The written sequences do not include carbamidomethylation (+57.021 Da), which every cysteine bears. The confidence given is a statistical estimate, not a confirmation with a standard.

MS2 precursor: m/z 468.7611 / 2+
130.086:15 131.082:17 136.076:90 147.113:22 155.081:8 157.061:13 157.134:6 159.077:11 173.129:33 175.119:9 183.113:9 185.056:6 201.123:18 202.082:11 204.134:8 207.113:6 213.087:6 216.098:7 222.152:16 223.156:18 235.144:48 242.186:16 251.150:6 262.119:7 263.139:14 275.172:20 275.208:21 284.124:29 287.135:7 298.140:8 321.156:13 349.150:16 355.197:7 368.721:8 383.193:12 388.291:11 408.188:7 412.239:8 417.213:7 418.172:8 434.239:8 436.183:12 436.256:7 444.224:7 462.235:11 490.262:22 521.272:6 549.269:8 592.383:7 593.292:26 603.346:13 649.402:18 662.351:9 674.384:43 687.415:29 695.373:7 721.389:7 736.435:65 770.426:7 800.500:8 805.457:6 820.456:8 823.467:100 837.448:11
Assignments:
- y1+, 147.113
- y2+, 204.134
- y3+, 275.172
- y5+, 490.262
- y6+, 603.346
- y7+, 674.384
- y8+, 837.448
- b2+, 263.139
- b6+, 662.351
- y1-NH3+, 130.086
- a2+, 235.144
- internal SQA, 287.135
- imm. Y, 136.076
Peptide call: VYALSQAGK (confidence 99%)
Chemical formula: C42H69N11O13
Error: +0.0 ppm
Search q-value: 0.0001
Precursor neutral mass: 935.508 Da
Residues the ladder does not order: S5-Q6
Probably co-isolated: ISSGGFLKK [z=2] - b2+ 201.123, y2+ 275.208, y3+ 388.291, b6+ 549.269, y5+ 592.383, y6+ 649.402, y7+ 736.435, y8+ 823.467

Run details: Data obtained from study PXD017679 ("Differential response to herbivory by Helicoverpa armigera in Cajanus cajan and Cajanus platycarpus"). The analysed material came from Cajanus cajan. Sample conditions: material: leaf. Digested with trypsin. Instrument | Q Exactive HF.